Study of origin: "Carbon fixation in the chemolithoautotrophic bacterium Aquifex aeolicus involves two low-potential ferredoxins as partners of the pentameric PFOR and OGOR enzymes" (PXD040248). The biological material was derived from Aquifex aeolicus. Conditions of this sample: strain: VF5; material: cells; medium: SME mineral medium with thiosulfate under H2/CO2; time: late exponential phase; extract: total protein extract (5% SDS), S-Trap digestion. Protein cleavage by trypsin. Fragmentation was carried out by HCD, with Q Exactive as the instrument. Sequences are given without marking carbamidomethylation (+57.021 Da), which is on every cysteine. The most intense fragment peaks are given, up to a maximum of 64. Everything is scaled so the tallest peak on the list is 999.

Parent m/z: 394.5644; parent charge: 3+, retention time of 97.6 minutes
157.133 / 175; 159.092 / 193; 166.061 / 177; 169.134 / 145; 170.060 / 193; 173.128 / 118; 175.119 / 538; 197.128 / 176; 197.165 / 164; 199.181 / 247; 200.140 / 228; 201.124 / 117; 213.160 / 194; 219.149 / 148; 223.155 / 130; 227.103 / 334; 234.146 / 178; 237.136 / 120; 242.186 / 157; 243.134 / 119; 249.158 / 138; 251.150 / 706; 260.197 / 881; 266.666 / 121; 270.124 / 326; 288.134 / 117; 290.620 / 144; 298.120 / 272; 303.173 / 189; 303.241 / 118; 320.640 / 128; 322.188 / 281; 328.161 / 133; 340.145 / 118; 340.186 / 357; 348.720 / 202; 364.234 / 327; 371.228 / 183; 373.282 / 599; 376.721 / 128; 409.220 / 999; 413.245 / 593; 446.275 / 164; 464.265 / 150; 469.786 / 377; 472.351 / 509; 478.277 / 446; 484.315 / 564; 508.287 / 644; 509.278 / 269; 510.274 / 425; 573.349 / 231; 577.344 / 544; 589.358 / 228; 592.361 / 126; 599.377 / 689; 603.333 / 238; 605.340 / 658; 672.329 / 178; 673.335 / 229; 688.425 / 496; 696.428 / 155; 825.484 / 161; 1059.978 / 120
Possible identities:
1. IHLNVPVFSR (0.99)
Modifications: none | Elemental formula: C55H88N16O13 | Explained intensity: 28% | Backbone bonds with an ion: 7 of 9 | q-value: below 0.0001 | Neutral mass: 1180.671 Da | Stretches of unproven order: I1-H2, F8-S9
Annotated peaks: {"175.119": "y1", "223.155": "a2", "251.150": "b2", "303.173": "y5++", "364.234": "b3", "409.220": "y3", "478.277": "b4", "508.287": "y4", "577.344": "b5", "605.340": "y5"}